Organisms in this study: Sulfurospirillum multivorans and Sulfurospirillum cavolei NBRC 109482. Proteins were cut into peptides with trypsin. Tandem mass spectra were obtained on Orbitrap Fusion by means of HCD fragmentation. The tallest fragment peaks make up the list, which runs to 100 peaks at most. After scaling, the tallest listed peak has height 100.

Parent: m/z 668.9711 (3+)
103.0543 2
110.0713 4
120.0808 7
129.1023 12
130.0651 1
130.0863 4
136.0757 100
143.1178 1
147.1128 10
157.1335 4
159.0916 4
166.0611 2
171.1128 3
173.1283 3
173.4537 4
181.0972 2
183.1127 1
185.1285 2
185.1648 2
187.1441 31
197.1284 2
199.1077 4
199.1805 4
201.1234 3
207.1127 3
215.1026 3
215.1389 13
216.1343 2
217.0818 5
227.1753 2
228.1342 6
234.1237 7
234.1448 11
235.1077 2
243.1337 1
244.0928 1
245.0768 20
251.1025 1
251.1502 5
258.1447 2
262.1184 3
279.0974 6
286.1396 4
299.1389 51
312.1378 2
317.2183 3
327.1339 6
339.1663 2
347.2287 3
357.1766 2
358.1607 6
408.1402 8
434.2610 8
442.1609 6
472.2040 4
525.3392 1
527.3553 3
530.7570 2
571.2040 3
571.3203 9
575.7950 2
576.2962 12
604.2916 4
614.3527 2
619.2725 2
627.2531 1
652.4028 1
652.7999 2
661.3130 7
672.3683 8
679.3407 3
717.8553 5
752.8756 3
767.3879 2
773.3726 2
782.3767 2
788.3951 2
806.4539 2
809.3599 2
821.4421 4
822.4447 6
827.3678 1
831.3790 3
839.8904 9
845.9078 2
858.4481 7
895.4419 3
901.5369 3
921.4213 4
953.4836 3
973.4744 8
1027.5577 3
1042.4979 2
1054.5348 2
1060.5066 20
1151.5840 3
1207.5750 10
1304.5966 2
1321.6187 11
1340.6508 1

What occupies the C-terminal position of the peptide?
Lysine (K).

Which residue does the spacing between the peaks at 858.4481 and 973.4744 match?
With a residue mass of 115.0269, aspartate (D) matches the gap of 115.0263.

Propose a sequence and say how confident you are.
YYDEINFSDWTHSISK (firm, 99%)

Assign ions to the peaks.
y1 (147.1128), y2 (234.1448), y3 (347.2287), y4 (434.2610), y5 (571.3203), y6 (672.3683), y7 (858.4481), y8 (973.4744), y9 (1060.5066), y9^2 (530.7570), y10 (1207.5750), y10^2 (604.2916), y11 (1321.6187), y11^2 (661.3130), y12^2 (717.8553), y13^2 (782.3767), y14^2 (839.8904), y15^2 (921.4213), b2 (327.1339), b3 (442.1609), b4 (571.2040), y1-18 (129.1023), y1-17 (130.0863), y2-18 (216.1343), y9-18 (1042.4979), y11-17 (1304.5966), y11-17^2 (652.7999), y13-18^2 (773.3726), y14-17^2 (831.3790), a2 (299.1389), internal SI-28 (173.1283), internal SI-18 (183.1127), internal SI (201.1234), internal FS-28 (207.1127), internal EI-28 (215.1389), internal DE-28 (217.0818), internal IN (228.1342), internal NF-28 (234.1237), internal FS (235.1077), internal EI (243.1337), internal DE (245.0768), internal YD-28 (251.1025), internal NF (262.1184), internal YD (279.0974), internal EIN-18 (339.1663), internal EIN (357.1766), internal DEI (358.1607), internal YDE (408.1402), internal DEIN (472.2040), Imm-H (110.0713), Imm-F (120.0808), Imm-Y (136.0757), Imm-W (159.0916)

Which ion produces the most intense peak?
What appears at m/z 136.0757 is Imm-Y, namely the immonium ion of tyrosine.